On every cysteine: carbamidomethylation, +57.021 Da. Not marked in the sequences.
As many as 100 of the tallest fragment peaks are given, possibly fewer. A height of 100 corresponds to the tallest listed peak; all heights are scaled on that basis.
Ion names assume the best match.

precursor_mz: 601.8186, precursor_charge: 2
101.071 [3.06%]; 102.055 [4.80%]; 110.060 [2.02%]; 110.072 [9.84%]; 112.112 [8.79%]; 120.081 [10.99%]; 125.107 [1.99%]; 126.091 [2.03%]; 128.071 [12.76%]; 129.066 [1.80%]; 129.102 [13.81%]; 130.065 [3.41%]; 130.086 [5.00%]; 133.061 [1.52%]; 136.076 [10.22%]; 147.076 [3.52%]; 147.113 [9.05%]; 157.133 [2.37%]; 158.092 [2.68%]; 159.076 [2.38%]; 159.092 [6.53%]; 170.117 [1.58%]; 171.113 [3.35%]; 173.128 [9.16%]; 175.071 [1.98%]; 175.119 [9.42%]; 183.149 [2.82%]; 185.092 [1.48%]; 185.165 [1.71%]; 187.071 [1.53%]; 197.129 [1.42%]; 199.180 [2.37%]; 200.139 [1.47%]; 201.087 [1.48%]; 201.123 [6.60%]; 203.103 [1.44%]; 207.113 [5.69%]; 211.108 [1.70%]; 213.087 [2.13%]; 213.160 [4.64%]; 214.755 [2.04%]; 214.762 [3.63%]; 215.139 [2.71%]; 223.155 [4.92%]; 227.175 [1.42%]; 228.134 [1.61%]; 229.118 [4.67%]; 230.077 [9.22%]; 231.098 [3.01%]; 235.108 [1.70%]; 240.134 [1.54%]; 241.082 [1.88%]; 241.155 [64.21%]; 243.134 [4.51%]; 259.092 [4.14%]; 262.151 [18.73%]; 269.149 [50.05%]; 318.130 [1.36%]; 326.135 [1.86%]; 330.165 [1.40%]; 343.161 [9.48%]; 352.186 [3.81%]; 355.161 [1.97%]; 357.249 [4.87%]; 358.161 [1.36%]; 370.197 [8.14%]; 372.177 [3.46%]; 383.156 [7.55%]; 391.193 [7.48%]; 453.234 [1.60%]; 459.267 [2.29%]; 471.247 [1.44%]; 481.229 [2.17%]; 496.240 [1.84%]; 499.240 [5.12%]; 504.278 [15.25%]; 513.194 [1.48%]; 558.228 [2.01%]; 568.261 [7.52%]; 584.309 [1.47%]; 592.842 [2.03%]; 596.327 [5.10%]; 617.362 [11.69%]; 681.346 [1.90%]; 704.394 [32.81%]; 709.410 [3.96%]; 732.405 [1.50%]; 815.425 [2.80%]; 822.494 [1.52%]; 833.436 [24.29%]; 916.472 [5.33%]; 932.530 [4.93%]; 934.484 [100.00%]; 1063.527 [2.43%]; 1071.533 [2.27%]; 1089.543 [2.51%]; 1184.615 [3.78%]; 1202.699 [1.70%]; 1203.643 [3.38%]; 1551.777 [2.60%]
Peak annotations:
102.055 immonium E
112.112 a1
158.092 y1-NH3
173.128 internal SL-CO
175.119 y1
199.180 internal LL-CO
201.123 internal SL
203.103 internal ET-CO
213.087 internal ET-H2O
215.139 internal LE-CO
227.175 internal LL
231.098 internal ET
241.155 a2
243.134 internal LE
262.151 y2
269.149 b2
318.130 internal TES
330.165 internal ESL
352.186 b3-H2O
370.197 b3
391.193 y3
471.247 a4
481.229 b4-H2O
499.240 b4
504.278 y4
568.261 b5-H2O
617.362 y5
681.346 b6-H2O
704.394 y6
815.425 y7-H2O
833.436 y7
916.472 y8-H2O
934.484 y8
1063.527 y9
Assignment: [Delta:H(2)C(2)]-LETESLLESR
Posterior probability: 40%
Not ruled out: another sequence or form (confidence 60%)
Observed mass: 1201.623 Da

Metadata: The sample is from Nicotiana benthamiana. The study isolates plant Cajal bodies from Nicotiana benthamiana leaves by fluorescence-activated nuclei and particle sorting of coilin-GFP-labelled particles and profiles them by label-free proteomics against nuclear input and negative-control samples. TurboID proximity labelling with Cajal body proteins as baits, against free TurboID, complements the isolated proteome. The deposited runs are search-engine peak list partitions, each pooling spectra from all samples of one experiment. Sample details: material: leaf; extract: streptavidin-enriched biotinylated proteins; treatment: biotin labelling; method: Q Exactive HF, top7; pooled peak list. The digestion used trypsin. Where isotope peaks gave a fragment's charge, it was converted to its singly charged m/z.